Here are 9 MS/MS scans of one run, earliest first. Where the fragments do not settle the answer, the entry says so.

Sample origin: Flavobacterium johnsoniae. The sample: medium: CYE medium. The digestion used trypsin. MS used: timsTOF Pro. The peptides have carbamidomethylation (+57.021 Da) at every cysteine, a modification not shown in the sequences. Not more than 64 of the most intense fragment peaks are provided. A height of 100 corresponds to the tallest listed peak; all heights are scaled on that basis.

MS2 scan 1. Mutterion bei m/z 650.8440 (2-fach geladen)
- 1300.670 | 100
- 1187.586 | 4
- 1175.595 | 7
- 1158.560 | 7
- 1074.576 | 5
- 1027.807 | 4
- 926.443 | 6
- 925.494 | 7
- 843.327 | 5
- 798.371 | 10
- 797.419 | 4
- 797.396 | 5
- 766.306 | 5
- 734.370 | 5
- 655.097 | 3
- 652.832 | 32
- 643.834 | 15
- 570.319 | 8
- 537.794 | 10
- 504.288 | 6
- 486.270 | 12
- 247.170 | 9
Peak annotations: y6 (797.396); y7 +K (925.494); y9 +DF (1187.586); b4 (504.288); b6 +TE (734.370); b4-H2O (486.270); parent (1300.670)
Hits:
  IDFKTEYEKK	highly likely
Mods: none
Precursor mass error: +1.8 ppm
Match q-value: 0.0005
Order not shown by the fragments: D2-F3, T5-E6, Y7-K10

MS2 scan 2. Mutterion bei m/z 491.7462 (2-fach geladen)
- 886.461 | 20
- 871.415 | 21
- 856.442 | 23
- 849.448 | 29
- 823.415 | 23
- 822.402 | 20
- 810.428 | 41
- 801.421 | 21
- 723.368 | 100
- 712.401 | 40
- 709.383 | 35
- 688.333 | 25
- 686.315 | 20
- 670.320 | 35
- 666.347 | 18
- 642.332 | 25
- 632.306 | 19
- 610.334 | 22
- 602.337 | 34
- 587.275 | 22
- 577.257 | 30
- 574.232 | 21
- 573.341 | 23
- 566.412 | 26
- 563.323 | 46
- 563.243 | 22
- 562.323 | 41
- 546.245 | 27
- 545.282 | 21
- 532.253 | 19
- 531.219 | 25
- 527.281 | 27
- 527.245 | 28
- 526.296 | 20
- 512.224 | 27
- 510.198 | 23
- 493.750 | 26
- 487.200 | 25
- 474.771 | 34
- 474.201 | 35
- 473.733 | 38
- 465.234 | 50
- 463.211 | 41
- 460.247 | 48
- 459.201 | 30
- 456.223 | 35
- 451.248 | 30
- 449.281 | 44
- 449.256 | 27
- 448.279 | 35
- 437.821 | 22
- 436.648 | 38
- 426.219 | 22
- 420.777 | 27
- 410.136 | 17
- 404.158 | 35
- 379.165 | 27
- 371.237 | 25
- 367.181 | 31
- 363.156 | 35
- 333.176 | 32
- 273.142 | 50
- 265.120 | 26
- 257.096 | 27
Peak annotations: y4 (448.279); y5 +N (562.323); y6 +F (709.383); y7 +T (810.428); y5-NH3 (545.282); y8-H2O (849.448)
Hits:
  DGTFNTLSK	highly likely
Mods: none
Precursor mass error: +1.1 ppm
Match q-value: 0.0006
Protein's organism: Flavobacterium johnsoniae
Order not shown by the fragments: D1-G2, T6-K9

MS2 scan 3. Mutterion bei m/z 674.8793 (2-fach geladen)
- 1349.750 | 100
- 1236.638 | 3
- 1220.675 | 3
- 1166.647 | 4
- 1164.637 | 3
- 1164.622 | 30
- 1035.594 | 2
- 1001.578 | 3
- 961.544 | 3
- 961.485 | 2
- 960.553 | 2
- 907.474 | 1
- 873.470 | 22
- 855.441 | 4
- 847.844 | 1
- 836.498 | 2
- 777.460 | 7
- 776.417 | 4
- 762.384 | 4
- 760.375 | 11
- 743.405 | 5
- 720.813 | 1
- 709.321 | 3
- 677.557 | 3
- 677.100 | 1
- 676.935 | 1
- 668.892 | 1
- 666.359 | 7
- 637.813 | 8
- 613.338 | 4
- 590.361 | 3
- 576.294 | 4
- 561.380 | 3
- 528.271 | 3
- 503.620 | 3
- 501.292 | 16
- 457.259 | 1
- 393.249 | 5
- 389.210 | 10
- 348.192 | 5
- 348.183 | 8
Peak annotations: y4 (389.210); y7 +EEI (760.375); y8 +L (873.470); y9 +K (1001.578); y9++ (501.292); y10 +Y (1164.622); b3 +AIY (348.192); b8 (960.553); y6-H2O (613.338); y8-H2O (855.441); parent-NH3++ (666.359)
Hits:
  AIYKLEEIGQGK	highly likely
Mods: none
Precursor mass error: +3.1 ppm
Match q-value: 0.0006
Protein's organism: Flavobacterium johnsoniae
Order not shown by the fragments: A1-I2, E6-I8, G9-K12

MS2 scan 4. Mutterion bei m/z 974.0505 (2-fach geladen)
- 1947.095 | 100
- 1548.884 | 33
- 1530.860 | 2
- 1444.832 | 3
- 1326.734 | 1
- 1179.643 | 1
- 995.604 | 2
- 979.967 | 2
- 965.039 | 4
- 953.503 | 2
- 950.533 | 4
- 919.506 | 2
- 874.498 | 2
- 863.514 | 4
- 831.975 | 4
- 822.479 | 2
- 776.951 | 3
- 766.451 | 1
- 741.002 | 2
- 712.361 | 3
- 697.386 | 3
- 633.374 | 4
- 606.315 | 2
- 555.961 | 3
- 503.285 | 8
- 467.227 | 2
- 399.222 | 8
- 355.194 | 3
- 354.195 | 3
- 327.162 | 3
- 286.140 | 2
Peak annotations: y5 (503.285); y15 (1548.884); b3 +GEV (286.140); b4 +L (399.222); b10 (953.503); b12 +II (1179.643); b14 +HK (1444.832); y8-H2O (863.514); y15-H2O (1530.860); y16-H2O++ (822.479); b7-H2O (606.315); parent-H2O++ (965.039); parent (1947.095)
Hits:
  GEVLPGATVEIIHKPTGTK	highly likely
Mods: none
Precursor mass error: +1.4 ppm
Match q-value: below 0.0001
Protein's organism: Flavobacterium johnsoniae
Order not shown by the fragments: G1-V3, P5-E10, H13-K14, P15-K19

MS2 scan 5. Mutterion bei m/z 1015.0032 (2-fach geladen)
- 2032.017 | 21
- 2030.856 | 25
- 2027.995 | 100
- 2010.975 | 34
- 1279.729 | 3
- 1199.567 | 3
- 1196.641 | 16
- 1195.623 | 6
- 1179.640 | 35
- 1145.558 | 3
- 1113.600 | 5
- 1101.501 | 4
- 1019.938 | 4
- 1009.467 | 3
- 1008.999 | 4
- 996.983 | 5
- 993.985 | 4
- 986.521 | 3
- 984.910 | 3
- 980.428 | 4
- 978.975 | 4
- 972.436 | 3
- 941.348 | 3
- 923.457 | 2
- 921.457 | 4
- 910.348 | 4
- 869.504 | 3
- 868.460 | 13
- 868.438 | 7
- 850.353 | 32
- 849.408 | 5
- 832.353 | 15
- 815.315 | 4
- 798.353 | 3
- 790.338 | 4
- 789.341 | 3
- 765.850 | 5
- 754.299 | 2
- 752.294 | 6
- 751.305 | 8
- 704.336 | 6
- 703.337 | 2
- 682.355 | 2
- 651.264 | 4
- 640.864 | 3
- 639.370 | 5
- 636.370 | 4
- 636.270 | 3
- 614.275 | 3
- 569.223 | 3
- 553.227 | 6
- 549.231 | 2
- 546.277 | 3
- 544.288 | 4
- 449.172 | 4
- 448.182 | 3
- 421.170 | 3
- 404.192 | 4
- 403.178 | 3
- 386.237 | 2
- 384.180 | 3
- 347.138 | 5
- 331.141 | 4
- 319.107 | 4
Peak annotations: y8 (868.460); y11 +PIT (1179.640); b3 +M[+15.9949]AQ (347.138); b4 +T (448.182); b5 +T (549.231); b6 +S (636.270); b7 +D (751.305); b8 +V (850.353); y6-H2O (682.355); b8-H2O (832.353)
Hits:
  M[+15.9949]AQTTSDVPITPAGVYSFK	highly likely
Mods: oxidation on M1
Precursor mass error: +2.2 ppm
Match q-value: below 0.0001
Protein's organism: Flavobacterium johnsoniae
Order not shown by the fragments: M1-Q3, P9-T11, P12-K19

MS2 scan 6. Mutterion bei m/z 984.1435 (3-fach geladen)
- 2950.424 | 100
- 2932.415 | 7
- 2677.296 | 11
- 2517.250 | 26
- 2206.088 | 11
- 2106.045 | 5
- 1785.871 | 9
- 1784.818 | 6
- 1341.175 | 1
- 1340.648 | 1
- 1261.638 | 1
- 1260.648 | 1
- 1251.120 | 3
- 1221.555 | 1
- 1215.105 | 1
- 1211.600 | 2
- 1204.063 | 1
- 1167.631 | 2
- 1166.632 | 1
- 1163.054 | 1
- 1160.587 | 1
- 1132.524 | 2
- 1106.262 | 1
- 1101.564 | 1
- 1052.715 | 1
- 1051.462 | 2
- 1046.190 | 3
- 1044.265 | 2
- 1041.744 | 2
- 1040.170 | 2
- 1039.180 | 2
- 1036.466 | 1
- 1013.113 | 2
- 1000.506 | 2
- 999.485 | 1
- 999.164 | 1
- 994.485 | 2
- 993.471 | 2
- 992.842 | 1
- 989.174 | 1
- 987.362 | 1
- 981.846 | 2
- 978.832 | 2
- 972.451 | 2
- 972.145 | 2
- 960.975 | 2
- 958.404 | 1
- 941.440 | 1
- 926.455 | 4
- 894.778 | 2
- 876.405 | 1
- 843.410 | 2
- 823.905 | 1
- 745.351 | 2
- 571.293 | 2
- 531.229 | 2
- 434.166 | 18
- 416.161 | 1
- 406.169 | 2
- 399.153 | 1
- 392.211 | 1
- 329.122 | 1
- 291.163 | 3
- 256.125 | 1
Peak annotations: y7 (843.410); y10 +PLI (1166.632); y21 (2206.088); y24 +PTL (2517.250); y25 +C (2677.296); b4 (434.166); b5 +P (531.229); b7 +TL (745.351); b18 (1784.818); b19++ +P (941.440); b3-H2O (256.125); b4-H2O (416.161); b24-H2O++ (1204.063); parent (2950.424); y10 iso1 (1167.631)
Hits:
  SSVCPTLTANMGTGGHNVPLITTDFGFR	highly likely
Mods: only the fixed ones
Precursor mass error: -0.9 ppm
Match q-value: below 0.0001
Order not shown by the fragments: S1-V3, T6-L7, T8-V18, T22-R28

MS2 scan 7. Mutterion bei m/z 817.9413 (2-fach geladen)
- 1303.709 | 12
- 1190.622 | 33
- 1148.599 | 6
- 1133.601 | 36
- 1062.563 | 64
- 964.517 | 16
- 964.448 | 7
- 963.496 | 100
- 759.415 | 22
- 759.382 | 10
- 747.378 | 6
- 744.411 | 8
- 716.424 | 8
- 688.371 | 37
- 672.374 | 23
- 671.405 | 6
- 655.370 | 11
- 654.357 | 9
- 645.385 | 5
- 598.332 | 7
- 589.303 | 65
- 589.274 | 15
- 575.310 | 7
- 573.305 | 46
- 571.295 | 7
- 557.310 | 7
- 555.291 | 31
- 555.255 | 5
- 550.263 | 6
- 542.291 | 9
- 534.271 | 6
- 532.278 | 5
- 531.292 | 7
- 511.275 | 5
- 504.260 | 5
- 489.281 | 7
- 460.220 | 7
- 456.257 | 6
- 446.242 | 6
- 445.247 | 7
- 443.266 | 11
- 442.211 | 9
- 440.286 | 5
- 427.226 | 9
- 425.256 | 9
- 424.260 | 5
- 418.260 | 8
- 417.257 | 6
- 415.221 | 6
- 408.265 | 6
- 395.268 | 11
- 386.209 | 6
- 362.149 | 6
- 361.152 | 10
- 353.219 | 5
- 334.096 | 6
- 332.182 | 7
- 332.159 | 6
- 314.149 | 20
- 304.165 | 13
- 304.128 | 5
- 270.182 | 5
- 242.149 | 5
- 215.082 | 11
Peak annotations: y5 (532.278); y6 +G (589.303); y7 +V (688.371); y8 +A (759.415); y10 +FG (963.496); y11 +V (1062.563); y12 +A (1133.601); y13 +G (1190.622); y14 +I (1303.709); b3 +MTV (332.159); b4 +I (445.247); b6 +GA (573.305); b7 +V (672.374); y6-H2O (571.295); b2-H2O (215.082); b3-H2O (314.149); b6-H2O (555.291); b7-H2O (654.357); a3 (304.165); int. IGA (242.149); int. VIG (270.182)
Hits:
  MTVIGAVFGAVGTAGQR	almost certain
Mods: none
Precursor mass error: +4.3 ppm
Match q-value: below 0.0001
Order not shown by the fragments: M1-V3, F8-G9, T13-R17

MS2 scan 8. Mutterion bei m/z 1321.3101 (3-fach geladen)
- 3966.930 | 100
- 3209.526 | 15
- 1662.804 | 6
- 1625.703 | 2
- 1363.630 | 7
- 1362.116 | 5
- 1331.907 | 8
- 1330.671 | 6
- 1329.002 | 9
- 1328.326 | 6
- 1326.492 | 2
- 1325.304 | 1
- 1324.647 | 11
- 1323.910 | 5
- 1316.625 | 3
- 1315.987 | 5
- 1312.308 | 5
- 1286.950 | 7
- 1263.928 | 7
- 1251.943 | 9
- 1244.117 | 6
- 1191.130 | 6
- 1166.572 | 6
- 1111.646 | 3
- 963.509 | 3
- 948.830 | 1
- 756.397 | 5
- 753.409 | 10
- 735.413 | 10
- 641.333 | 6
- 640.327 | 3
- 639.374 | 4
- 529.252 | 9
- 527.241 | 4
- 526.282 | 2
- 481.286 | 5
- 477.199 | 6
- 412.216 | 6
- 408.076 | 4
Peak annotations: y23++ (1362.116); y27 (3209.526); b4 (412.216); b5 +D (527.241); b6 +I (640.327); b7 +I (753.409)
Hits:
  NPTVDIIPLFESVDDLQNAHQIMEQLYTNPEYSK	about even

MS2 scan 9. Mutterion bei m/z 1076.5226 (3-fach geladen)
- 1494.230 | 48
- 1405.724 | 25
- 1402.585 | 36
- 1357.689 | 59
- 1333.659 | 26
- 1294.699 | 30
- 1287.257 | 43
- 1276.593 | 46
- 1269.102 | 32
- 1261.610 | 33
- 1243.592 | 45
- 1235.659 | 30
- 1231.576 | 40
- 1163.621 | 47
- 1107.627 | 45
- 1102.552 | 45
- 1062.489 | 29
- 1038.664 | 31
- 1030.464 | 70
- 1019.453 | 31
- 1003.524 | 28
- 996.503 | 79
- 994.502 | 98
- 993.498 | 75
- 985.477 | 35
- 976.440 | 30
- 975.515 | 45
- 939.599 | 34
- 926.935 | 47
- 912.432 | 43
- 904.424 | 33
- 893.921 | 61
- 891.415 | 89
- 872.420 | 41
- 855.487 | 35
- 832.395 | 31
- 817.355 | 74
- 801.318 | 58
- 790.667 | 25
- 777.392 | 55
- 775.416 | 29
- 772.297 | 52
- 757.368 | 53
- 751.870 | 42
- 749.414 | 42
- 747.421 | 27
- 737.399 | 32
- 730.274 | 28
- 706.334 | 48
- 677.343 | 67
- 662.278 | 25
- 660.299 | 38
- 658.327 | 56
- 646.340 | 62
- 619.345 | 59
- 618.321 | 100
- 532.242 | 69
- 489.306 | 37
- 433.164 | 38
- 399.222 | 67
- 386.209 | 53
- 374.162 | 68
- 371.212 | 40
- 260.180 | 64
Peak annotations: y5 (619.345); y9 (993.498); y11 +GL (1163.621); y13++ +GA (646.340); y14 +N (1405.724); y18++ (926.935); b4 (399.222); b9 (1003.524); b12 +DGT (1276.593); y9-H2O (975.515); b6-H2O (658.327); b8-H2O (872.420); b13-H2O (1357.689)
Hits:
  EVGLNYVDLDGTVGCMVNGAGLAMATMDLIK	highly likely
Mods: only the fixed ones
Precursor mass error: +2.4 ppm
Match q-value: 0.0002
Protein's organism: Flavobacterium johnsoniae
Order not shown by the fragments: E1-L4, N5-L9, D10-T12, G14-V17, G19-A20, G21-L22, A23-T26, M27-K31